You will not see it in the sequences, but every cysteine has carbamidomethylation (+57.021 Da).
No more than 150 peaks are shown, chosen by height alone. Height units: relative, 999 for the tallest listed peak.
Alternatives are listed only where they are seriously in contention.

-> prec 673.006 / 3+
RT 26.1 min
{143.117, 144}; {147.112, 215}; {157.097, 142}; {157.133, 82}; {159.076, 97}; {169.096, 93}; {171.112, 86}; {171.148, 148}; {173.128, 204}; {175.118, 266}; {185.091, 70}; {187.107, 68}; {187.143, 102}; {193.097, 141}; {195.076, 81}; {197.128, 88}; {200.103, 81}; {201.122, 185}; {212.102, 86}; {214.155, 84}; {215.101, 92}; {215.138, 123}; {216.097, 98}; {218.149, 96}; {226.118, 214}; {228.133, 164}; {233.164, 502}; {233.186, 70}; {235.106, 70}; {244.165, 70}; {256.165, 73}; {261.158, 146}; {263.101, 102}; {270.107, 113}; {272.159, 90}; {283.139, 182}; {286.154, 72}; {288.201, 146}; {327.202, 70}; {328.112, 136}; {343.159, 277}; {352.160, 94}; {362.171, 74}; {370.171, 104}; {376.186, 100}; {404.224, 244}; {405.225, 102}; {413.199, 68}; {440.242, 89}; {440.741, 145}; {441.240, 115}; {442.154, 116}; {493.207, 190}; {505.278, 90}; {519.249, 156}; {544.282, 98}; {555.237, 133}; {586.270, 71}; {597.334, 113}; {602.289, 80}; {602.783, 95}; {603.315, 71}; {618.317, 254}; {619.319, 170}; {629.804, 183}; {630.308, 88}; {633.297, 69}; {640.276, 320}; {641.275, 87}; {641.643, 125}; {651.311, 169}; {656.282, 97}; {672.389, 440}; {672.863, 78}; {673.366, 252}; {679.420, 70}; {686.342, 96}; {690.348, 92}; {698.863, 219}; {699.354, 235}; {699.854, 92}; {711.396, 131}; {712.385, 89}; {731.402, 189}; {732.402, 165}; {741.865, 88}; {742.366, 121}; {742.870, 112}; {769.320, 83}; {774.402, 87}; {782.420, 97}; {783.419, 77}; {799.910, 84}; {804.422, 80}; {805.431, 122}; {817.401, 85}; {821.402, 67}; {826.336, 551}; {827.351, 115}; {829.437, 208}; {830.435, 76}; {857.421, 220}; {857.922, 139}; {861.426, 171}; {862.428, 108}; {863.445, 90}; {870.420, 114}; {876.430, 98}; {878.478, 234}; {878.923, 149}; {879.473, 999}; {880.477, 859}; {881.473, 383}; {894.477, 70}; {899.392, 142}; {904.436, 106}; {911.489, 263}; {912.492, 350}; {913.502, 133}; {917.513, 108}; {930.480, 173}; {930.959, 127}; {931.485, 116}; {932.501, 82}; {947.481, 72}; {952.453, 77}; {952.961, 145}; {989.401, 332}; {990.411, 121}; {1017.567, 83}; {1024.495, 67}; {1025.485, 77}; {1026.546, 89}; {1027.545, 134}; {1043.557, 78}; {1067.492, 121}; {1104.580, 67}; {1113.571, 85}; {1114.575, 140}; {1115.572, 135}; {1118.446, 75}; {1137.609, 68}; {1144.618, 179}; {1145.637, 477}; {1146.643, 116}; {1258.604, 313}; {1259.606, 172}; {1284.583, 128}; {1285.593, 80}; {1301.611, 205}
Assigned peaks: 147.112 is y1; 218.149 is y2; 817.401 is y7; 904.436 is y8; 1067.492 is y9; 602.783 is y10++; 1301.611 is y11; 651.311 is y11++; 878.923 is y15++; 952.453 is y16++; 261.158 is b2; 376.186 is b3; 603.315 is b5; 1113.571 is b9; 201.122 is y2-NH3; 1284.583 is y11-NH3; 870.420 is y15-NH3++; 932.501 is b8-H2O; 233.164 is a2; 952.961 is y16++ iso1; 1285.593 is y11-NH3 iso1
Peptide call: IFDVQLPHYSPSDEK(+43.01)AK
Conf.: very likely, 85%
Mods: carbamylation on K15 | Share of listed intensity explained: 13% | Cleavages seen: 11 of 16 | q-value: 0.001 | Precursor neutral mass: 2015.996 Da

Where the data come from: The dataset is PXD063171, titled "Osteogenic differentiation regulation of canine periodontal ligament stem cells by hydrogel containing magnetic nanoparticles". The biological material was derived from Canis lupus lupus. Conditions of this sample: material: periodontal ligament stem cells. Digest: trypsin. The instrument was Q Exactive.